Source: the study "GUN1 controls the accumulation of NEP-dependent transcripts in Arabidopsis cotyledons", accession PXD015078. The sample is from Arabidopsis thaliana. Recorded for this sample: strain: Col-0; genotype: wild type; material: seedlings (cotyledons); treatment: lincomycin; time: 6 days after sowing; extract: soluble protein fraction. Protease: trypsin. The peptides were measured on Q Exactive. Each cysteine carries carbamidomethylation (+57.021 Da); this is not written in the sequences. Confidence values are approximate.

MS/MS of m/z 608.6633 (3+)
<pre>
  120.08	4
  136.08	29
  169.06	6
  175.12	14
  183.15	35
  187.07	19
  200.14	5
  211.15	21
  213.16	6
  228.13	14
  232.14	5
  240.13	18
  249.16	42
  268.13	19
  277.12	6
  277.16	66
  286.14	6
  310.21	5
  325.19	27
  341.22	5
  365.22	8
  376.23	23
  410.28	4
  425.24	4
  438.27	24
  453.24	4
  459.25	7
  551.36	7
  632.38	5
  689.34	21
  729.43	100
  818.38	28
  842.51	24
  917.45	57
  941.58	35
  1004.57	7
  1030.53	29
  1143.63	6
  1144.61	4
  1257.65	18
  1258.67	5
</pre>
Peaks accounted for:
y_1 +R	175.12
y_3 +FH	459.25
y_5 +TE	689.34
y_6 +E	818.38
y_7 +V	917.45
y_8 +I	1030.53
y_9 +L	1143.63
y_10 +N	1257.65
b_2 +EG	187.07
b_3 +V	286.14
b_2-H2O	169.06
b_3-H2O	268.13
internal-GVA	228.13
internal-PIN	325.19
internal-INL	341.22
internal-PINL	438.27
internal-PINLI	551.36
imm F	120.08
Best candidate: EGVAPINLIVETEFHR
How sure: 99%
Modifications: none
Formula: C82H130N22O25
Calculated mass: 1822.9577 Da
Intensity explained: 40%
Bonds covered: 10 of 15
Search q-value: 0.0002
Neutral mass: 1822.968 Da